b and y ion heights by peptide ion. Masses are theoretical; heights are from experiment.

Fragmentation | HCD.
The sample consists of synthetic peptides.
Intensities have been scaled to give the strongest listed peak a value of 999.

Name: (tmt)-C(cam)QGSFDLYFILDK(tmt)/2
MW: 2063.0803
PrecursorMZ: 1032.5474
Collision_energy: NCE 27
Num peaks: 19
376.2757 999 y1
390.2009 150 b1
491.3027 190 y2
518.2595 140 b2
575.2809 40 b3
604.3867 210 y3
662.3129 60 b4
717.4708 90 y4
809.3813 60 b5
864.5392 100 y5
924.4083 390 b6
1027.6025 100 y6
1037.4923 70 b7
1140.6866 210 y7
1200.5557 70 b8
1347.6241 50 b9
1460.7081 50 b10
1573.7922 20 b11
1688.8192 80 b12

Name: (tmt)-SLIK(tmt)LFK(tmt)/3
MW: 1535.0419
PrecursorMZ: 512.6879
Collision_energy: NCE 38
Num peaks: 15
317.2022 889 b1
376.2757 859 y1
430.2863 749 b2
450.8178 999 b4^2
497.3467 829 y4^2
507.3598 879 b5^2
523.3442 889 y2
543.3704 509 b3
553.8887 589 y5^2
580.8940 360 b6^2
610.4308 480 y6^2
636.4282 509 y3
900.6282 30 b4
993.6861 60 y4
1013.7123 30 b5

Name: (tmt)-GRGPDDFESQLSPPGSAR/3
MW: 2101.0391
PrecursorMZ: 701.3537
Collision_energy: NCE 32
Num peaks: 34
175.1190 80 y1
222.1500 20 b2^2
244.1348 20 y5^2
250.6608 20 b3^2
292.6612 180 y6^2
336.1772 10 y7^2
356.7006 529 b5^2
390.2096 20 y4
414.2141 999 b6^2
443.2928 20 b2
487.2623 140 y5
487.7483 40 b7^2
552.2696 230 b8^2
584.3151 470 y6
595.7856 110 b9^2
659.8149 470 b10^2
671.3471 410 y7
712.3940 30 b5
716.3569 370 b11^2
759.8729 390 b12^2
784.4312 160 y8
808.3993 10 b13^2
827.4209 30 b6
912.4897 40 y9
928.9525 10 b16^2
964.4710 30 b17^2
974.4893 60 b7
999.5218 80 y10
1103.5319 20 b8
1128.5643 10 y11
1275.6328 150 y12
1318.6226 20 b10
1390.6598 60 y13
1518.7386 10 b12

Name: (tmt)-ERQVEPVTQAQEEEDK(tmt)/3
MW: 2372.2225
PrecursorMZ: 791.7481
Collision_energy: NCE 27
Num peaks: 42
258.1606 40 b2^2
322.1899 60 b3^2
359.2128 50 b1
371.7241 70 b4^2
376.2757 909 y1
436.2454 599 b5^2
484.7718 470 b6^2
491.3027 500 y2
503.7482 20 y6^2
515.3139 60 b2
534.3060 490 b7^2
539.2667 10 y7^2
584.8298 420 b8^2
620.3453 599 y3
643.3725 30 b3
648.8591 999 b9^2
653.8198 20 y9^2
684.3777 689 b10^2
742.4409 90 b4
748.4069 539 b11^2
749.3879 879 y4
751.8804 40 y11^2
812.9282 370 b12^2
871.4835 470 b5
877.4495 200 b13^2
878.4305 869 y5
941.9708 100 b14^2
968.5363 20 b6
999.4843 150 b15^2
1006.4890 410 y6
1008.0158 30 y15^2
1067.6046 290 b7
1077.5261 480 y7
1168.6523 170 b8
1205.5847 110 y8
1296.7109 110 b9
1306.6324 140 y9
1367.7480 120 b10
1405.7008 10 y10
1495.8066 30 b11
1502.7535 90 y11
1624.8492 20 b12

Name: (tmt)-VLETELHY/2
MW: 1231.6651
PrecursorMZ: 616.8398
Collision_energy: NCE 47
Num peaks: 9
182.0812 10 y1
319.1401 200 y2
329.2386 729 b1
432.2242 10 y3
442.3227 509 b2
571.3653 999 b3
672.4130 579 b4
801.4556 440 b5
914.5396 20 b6

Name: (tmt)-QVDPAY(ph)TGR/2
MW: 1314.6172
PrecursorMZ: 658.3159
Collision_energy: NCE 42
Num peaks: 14
175.1190 450 y1
232.1404 110 y2
333.1881 70 y3
358.2288 410 b1
457.2972 130 b2
572.3242 689 b3
576.2178 20 y4
647.2549 10 y5
669.3769 30 b4
740.4140 130 b5
744.3076 999 y6
859.3346 20 y7
958.4030 30 y8
983.4437 10 b6

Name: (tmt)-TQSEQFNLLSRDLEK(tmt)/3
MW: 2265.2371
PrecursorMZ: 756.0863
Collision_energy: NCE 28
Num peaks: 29
331.2179 519 b1
376.2757 999 y1
445.2689 80 y5^2
459.2765 390 b2
488.7849 90 y6^2
505.3183 350 y2
545.3269 70 y7^2
546.3085 230 b3
601.8690 200 y8^2
618.4024 839 y3
658.8904 50 y9^2
675.3511 599 b4
732.4246 170 y10^2
733.4293 659 y4
767.4148 240 b11^2
796.4539 450 y11^2
803.4097 919 b5
824.9282 559 b12^2
860.9752 190 y12^2
881.4703 70 b13^2
904.4912 360 y13^2
945.9916 440 b14^2
950.4781 450 b6
968.5205 539 y14^2
976.5625 110 y6
1064.5210 669 b7
1177.6051 280 b8
1290.6891 130 b9
1377.7212 60 b10

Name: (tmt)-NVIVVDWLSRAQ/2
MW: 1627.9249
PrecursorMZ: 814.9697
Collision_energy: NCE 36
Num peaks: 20
147.0764 210 y1
218.1135 140 y2
344.2131 639 b1
374.2146 50 y3
443.2816 669 b2
461.2467 60 y4
556.3656 559 b3
574.3307 80 y5
655.4340 420 b4
706.4166 150 b10^2
754.5024 160 b5
760.4100 999 y6
869.5294 729 b6
875.4370 90 y7
974.5054 200 y8
1055.6086 70 b7
1073.5739 230 y9
1186.6578 230 y10
1255.7247 40 b9
1285.7263 110 y11

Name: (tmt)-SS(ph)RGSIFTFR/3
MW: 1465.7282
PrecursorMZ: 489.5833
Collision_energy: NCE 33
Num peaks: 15
175.1190 889 y1
285.6554 90 y4^2
320.6545 110 b3^2
322.1874 160 y2
349.1652 30 b4^2
392.6812 50 b5^2
423.2350 500 y3
449.2233 70 b6^2
492.2747 210 y8^2
522.7575 60 b7^2
570.3035 999 y4
573.2813 30 b8^2
683.3875 240 y5
770.4196 110 y6
827.4410 260 y7

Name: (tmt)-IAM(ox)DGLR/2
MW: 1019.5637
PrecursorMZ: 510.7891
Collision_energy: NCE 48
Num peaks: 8
175.1190 839 y1
288.2030 100 y2
343.2543 360 b1
345.2245 999 y3
414.2914 280 b2
460.2514 80 y4
561.3268 10 b3
676.3537 10 b4

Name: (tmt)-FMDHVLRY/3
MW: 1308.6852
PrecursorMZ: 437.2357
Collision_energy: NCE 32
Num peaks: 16
182.0812 50 y1
338.1823 40 y2
344.2005 80 y5^2
377.2386 100 b1
380.6861 210 b4^2
401.7140 10 y6^2
430.2203 20 b5^2
451.2664 430 y3
486.7624 10 b6^2
508.2791 100 b2
550.3348 509 y4
623.3060 999 b3
687.3937 70 y5
760.3650 110 b4
802.4206 40 y6
933.4611 30 y7

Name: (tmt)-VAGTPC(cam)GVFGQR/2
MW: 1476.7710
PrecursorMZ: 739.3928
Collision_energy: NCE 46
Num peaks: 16
175.1190 999 y1
303.1775 83 y2
329.2386 649 b1
360.1990 117 y3
400.2757 400 b2
457.2972 566 b3
507.2674 150 y4
558.3448 799 b4
606.3358 50 y5
663.3573 117 y6
815.4283 100 b6
823.3879 67 y7
872.4498 200 b7
920.4407 150 y8
971.5182 33 b8
1078.5099 33 y10

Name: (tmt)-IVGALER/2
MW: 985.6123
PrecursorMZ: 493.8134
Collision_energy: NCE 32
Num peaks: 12
175.1190 999 y1
304.1616 20 y2
343.2543 340 b1
417.2456 10 y3
442.3227 170 b2
488.2827 70 y4
499.3441 140 b3
545.3042 180 y5
570.3813 619 b4
644.3726 480 y6
683.4653 549 b5
812.5079 589 b6

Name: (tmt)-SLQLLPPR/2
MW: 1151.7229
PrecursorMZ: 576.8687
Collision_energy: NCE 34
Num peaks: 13
175.1190 340 y1
272.1717 91 y2
317.2022 318 b1
369.2245 795 y3
430.2863 204 b2
482.3085 170 y4
558.3448 670 b3
595.3926 148 y5
671.4290 999 b4
723.4512 170 y6
784.5130 942 b5
836.5353 159 y7
881.5658 34 b6